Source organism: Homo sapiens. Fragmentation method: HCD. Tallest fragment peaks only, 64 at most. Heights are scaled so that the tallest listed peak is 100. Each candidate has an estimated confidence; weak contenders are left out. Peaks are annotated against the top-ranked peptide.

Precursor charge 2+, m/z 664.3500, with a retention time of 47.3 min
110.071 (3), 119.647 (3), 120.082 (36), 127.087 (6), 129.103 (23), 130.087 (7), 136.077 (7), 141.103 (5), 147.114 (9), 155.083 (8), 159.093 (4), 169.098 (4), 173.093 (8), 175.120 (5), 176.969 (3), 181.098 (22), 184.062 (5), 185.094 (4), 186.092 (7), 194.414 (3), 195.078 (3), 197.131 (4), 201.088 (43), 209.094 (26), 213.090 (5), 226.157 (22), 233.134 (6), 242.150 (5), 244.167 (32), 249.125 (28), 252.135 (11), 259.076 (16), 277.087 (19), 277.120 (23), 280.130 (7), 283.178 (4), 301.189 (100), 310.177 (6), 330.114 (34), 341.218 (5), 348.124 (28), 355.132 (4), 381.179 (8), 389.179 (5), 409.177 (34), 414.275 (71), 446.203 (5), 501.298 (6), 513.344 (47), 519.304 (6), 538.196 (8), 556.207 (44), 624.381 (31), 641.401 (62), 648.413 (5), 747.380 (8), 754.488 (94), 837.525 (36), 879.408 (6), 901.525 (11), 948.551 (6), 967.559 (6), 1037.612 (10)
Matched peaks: int. GP-CO at 127.087 | y1-H2O at 129.103 | y1-NH3 at 130.087 | y1 at 147.114 | int. GP at 155.083 | int. EA-CO at 173.093 | int. EA at 201.088 | b2-H2O at 209.094 | y2-H2O at 226.157 | int. LQ at 242.150 | y2 at 244.167 | y3-H2O at 283.178 | y3 at 301.189 | int. EAM(ox)-H2O at 330.114 | int. EAM(ox) at 348.124 | b4-H2O at 409.177 | y4 at 414.275 | y5 at 513.344 | b5-H2O at 556.207 | y6-NH3 at 624.381 | y6 at 641.401 | y7 at 754.488 | y8-CH4SO at 837.525 | y8 at 901.525 | y10-CH4SO at 1037.612
Peptide call: EPEAM(ox)LQVLGPK
Estimated confidence: confident
PTMs: oxidation on M5
Formula: C58H98N14O19S
Calculated mass: 1326.6853 Da
Mass error: +0.1 ppm
Matched intensity: 72%
Backbone bonds with an ion: 8 of 11
Protein: Gelsolin (GSN, P06396)
Species: Homo sapiens
Observed mass: 1326.685 Da
Residues the ladder does not order: E1-A4